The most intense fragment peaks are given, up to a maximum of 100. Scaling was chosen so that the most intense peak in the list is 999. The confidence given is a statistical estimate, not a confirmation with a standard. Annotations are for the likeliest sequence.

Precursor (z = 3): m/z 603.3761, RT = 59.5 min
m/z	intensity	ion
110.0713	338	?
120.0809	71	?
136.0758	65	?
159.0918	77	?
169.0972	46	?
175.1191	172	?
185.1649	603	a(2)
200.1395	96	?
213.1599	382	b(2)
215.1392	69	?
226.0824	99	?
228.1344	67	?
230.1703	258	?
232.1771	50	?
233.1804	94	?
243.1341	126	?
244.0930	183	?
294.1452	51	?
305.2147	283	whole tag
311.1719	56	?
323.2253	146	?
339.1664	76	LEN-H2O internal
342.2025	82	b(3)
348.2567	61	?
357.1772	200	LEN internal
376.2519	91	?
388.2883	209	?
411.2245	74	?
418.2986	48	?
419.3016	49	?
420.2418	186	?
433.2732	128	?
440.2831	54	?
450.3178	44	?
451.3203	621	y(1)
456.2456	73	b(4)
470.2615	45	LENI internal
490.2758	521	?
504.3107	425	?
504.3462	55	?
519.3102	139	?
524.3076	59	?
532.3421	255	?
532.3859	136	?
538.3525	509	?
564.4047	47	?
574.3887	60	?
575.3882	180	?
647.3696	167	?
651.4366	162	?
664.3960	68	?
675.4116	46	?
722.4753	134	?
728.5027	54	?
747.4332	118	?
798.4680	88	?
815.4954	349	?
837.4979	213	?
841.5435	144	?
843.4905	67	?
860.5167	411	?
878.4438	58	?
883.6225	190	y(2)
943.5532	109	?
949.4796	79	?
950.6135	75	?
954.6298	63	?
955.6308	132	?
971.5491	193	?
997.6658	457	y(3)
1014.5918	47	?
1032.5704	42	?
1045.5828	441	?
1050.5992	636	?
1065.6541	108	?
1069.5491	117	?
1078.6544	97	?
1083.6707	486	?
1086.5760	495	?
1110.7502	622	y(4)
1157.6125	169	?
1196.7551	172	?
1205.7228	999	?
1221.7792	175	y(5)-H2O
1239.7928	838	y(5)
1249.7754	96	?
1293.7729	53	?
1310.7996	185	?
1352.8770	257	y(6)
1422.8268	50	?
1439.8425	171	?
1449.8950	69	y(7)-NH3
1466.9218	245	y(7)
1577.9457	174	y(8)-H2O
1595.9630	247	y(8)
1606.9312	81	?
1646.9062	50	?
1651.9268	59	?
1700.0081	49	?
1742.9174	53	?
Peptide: VLENIELNK[TMTpro]K[TMTpro] (almost certain)
Mods: a TMTpro tag on K9 and a TMTpro tag on K10; Chemical formula: C69[13C]14H144N16[15N]4O23; Error: +0.0 ppm; Share of listed intensity explained: 31%; Backbone bonds with an ion: 8 of 9; Protein: Eukaryotic translation initiation factor 3 subunit L (Eif3l, A0A8I5ZLD0)

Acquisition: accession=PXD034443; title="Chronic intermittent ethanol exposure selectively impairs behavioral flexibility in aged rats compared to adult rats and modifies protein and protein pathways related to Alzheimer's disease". Origin (species): Rattus norvegicus. Conditions of this sample: material: hippocampus; time: young adult (8 weeks old at start); tmt mix: ethanol gavage and water gavage rats; fraction: 4. The proteins had been digested by trypsin. Instrument = Q Exactive HF.